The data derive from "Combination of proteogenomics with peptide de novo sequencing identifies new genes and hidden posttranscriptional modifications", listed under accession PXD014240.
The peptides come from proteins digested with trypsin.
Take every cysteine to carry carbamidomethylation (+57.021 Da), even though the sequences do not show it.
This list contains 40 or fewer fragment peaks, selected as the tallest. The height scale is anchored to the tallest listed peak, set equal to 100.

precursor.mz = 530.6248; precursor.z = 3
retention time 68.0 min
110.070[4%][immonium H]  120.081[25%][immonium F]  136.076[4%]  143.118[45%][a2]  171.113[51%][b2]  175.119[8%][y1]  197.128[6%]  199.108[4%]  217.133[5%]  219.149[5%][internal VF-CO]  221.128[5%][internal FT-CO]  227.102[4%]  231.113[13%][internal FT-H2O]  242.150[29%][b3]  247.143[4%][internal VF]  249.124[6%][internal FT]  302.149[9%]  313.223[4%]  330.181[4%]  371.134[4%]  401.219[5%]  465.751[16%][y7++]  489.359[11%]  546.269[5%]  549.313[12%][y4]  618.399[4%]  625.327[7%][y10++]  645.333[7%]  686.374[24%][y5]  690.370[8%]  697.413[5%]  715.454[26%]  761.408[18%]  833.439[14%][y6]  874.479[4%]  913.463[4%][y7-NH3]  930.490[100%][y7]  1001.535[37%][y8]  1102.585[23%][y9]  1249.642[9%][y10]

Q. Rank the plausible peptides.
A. {"VAAVFTAPFHNFLR": "99%"}